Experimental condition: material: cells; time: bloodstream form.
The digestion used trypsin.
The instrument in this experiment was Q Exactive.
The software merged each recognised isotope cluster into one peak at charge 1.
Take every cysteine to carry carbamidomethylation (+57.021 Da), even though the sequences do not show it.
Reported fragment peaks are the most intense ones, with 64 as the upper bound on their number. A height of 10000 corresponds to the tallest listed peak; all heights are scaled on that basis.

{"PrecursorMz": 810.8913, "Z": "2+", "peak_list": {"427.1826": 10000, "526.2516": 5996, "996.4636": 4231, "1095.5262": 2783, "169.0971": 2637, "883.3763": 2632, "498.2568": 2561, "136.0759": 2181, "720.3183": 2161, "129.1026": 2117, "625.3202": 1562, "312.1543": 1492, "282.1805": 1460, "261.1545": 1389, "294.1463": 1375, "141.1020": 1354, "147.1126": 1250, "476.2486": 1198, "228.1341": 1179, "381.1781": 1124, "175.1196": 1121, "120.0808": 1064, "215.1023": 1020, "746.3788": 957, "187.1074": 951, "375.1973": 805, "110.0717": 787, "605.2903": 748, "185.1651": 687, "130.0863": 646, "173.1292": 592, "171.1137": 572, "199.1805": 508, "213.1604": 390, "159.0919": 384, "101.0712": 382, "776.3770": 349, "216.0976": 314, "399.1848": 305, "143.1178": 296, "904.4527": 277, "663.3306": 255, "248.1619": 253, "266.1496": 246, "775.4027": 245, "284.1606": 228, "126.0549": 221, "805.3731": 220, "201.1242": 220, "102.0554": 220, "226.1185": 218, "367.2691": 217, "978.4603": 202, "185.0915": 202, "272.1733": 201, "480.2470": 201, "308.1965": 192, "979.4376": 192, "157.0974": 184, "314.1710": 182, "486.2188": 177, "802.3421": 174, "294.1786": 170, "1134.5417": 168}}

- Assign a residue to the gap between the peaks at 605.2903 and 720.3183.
  The difference is 115.0280, which corresponds to aspartate (D), residue mass 115.0269.

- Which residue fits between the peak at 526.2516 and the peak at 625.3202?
  The difference is 99.0686, which corresponds to valine (V), residue mass 99.0684.

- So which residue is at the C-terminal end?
  Lysine (K)

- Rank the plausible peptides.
  - [Gln->pyro-Glu]-QTVDVVLYDETNNK	confident, 99%

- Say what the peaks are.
  Imm-Q 101.0712, Imm-E 102.0554, y1-18 129.1026, y1-17 130.0863, Imm-Y 136.0759, y1 147.1126, TV-28 internal 173.1292, a2 185.0915, VL-28 internal 185.1651, VD-28 internal 187.1074, TV internal 201.1242, VL internal 213.1604, VD internal 215.1023, TN internal 216.0976, y2 261.1545, a3 284.1606, b3-18 294.1463, b3 312.1543, VDV internal 314.1710, y3 375.1973, a4 399.1848, b4 427.1826, y4 476.2486, a5 498.2568, b5 526.2516, y5 605.2903, b6 625.3202, y6 720.3183, y13-18^2+ 746.3788, y7 883.3763, y8-18 978.4603, y8-17 979.4376, y8 996.4636, y9 1095.5262

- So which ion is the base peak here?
  m/z 427.1826 is identified as b4, representing the first 4 residues (QTVD), charge 1+.

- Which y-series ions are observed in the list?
  y1, y2, y3, y4, y5, y6, y7, y8 and y9.